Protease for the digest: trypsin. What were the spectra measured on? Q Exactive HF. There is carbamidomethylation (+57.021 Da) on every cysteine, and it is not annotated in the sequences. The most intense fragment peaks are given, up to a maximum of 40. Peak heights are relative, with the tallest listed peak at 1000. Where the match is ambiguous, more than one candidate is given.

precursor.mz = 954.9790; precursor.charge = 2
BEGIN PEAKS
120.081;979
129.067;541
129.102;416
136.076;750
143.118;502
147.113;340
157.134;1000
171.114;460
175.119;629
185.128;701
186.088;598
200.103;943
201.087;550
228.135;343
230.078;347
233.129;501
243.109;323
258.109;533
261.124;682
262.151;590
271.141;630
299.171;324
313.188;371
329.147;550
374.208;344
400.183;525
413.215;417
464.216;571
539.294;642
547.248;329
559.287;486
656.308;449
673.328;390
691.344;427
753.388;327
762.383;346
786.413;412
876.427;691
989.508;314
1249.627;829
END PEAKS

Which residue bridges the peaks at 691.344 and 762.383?
Measured gap 71.039 versus residue mass 71.037: a match to alanine (A).

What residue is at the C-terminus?
The residue is lysine (K).

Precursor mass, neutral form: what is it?
With 1.00728 as the proton mass, (m/z − 1.00728) × 2 = 1907.943 Da.

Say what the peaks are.
147.113: y1 | 464.216: y4 | 691.344: y6 | 762.383: y7 | 876.427: y8 | 989.508: y9 | 1249.627: y11 | 185.128: b2 | 313.188: b4 | 129.102: y1-H2O | 559.287: y5-H2O | 673.328: y6-H2O | 157.134: a2 | 200.103: int(AGA) | 258.109: int(GAE) | 299.171: int(INA) | 329.147: int(AGAE) | 374.208: int(PYI) | 413.215: int(INAN) | 120.081: imm(F) | 136.076: imm(Y)

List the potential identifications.
AIAGAEFPYINANIMDAK
Conf.: secure, 99%